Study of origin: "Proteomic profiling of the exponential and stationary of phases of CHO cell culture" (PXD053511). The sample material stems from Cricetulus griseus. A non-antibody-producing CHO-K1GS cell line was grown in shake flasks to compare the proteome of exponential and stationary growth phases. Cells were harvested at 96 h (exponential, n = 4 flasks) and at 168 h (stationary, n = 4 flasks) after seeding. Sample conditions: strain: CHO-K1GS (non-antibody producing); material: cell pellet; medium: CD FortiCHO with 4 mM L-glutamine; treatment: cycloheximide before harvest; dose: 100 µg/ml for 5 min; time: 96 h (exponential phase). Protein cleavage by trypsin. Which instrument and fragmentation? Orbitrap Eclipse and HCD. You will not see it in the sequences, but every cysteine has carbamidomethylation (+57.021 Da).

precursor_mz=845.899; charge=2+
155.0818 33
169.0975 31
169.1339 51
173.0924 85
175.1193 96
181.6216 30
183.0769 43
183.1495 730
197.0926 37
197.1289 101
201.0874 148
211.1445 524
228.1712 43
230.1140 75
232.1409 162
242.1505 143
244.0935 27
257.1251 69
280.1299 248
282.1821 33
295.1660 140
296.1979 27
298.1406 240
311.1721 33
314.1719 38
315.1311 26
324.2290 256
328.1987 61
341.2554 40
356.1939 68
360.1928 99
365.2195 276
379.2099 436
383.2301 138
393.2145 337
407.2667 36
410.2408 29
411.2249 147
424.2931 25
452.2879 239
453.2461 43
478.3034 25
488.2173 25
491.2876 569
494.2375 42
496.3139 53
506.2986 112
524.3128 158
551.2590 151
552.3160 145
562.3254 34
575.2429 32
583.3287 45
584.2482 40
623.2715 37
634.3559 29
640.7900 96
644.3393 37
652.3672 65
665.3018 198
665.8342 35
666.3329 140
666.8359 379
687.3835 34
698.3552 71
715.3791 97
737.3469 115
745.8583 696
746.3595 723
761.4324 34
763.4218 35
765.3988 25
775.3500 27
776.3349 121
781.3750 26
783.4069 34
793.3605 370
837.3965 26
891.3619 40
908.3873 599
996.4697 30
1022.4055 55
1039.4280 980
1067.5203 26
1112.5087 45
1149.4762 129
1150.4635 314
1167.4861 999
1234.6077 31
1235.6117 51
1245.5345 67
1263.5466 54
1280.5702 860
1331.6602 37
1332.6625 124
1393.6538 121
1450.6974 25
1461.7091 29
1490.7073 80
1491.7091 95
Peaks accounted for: y1 at 175.1193; y2 at 232.1409; y3 at 379.2099; y4 at 494.2375; y5 at 551.2590; y6 at 665.3018; y7 at 793.3605; y8 at 908.3873; y9 at 1039.4280; y10 at 1167.4861; y10++ at 584.2482; y11 at 1280.5702; y11++ at 640.7900; y12 at 1393.6538; y13 at 1490.7073; y13++ at 745.8583; y14++ at 781.3750; b2 at 201.0874; b3 at 298.1406; b4 at 411.2249; b5 at 524.3128; b6 at 652.3672; b7 at 783.4069; y7-H2O at 775.3500; y7-NH3 at 776.3349; y8-NH3 at 891.3619; y9-NH3 at 1022.4055; y10-H2O at 1149.4762; y10-NH3 at 1150.4635; y10-H2O++ at 575.2429; y11-NH3 at 1263.5466; y13-NH3++ at 737.3469; b2-H2O at 183.0769; b3-H2O at 280.1299; b4-H2O at 393.2145; b5-H2O at 506.2986; b6-H2O at 634.3559; b7-H2O at 765.3988; a2 at 173.0924; a4 at 383.2301; a5 at 496.3139; int. AP at 169.0975; int. PI-CO at 183.1495; int. PI at 211.1445; int. LQ at 242.1505; int. DQ at 244.0935; int. API at 282.1821; int. PIL at 324.2290; int. PILQ at 452.2879; int. LQMD at 488.2173; int. PILQM at 583.3287; int. PILQMD at 698.3552; y13++ isotope at 746.3595; y13 isotope at 1491.7091
Proposed sequence: EAPILQMDQNGDFGR, probability 0.99
Theoretical neutral mass: 1689.7781 Da
Bonds covered: 14 of 14
Observed mass: 1689.783 Da
Order not shown by the fragments: none